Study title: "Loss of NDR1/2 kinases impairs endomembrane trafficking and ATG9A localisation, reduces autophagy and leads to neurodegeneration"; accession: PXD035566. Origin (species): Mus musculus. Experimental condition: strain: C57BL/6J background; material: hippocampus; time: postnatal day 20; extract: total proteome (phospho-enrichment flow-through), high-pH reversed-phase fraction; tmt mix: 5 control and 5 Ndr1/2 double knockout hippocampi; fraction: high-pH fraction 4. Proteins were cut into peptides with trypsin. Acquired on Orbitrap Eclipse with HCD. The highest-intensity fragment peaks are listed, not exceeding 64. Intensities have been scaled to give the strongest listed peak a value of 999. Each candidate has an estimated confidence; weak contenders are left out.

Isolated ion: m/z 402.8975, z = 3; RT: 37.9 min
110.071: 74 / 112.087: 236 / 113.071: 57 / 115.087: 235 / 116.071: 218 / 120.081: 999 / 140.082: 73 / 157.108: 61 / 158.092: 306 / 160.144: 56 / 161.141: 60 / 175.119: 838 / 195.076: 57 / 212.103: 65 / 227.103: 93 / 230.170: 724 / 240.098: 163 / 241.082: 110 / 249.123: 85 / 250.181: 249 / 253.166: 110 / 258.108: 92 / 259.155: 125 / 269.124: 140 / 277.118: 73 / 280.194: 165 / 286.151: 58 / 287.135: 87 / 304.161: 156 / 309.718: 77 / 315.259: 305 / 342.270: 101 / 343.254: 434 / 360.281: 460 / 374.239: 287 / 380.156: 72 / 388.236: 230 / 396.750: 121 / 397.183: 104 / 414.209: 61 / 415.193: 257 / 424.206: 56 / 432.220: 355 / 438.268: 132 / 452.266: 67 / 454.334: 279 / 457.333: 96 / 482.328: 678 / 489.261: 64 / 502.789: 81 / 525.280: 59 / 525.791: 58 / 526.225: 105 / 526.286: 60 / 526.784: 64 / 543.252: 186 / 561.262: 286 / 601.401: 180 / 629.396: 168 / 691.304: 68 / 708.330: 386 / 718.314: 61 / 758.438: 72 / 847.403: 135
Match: (tmt)-LRFEQER
ID confidence: 99%
Modified residues: a TMT 6/10/11-plex tag on the N-terminus
Formula: C50[13C]4H88N15[15N]O15
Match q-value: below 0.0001
Precursor neutral mass: 1205.671 Da
Identified fragments:
- 112.087: immonium R-NH3
- 120.081: immonium F
- 157.108: y1-H2O
- 158.092: y1-NH3
- 175.119: y1
- 230.170: cleaved tag
- 240.098: internal EQ-H2O
- 249.123: internal FE-CO
- 250.181: b2 2+
- 258.108: internal EQ
- 277.118: internal FE
- 286.151: y2-H2O
- 287.135: y2-NH3
- 304.161: y2
- 315.259: a1
- 343.254: b1
- 388.236: b4 2+
- 414.209: y3-H2O
- 415.193: y3-NH3
- 424.206: y6-NH3 2+
- 432.220: y3
- 452.266: b5 2+
- 482.328: b2-NH3
- 543.252: y4-H2O
- 561.262: y4
- 629.396: b3-NH3
- 691.304: y5-NH3
- 708.330: y5
- 758.438: b4-NH3
- 847.403: y6-NH3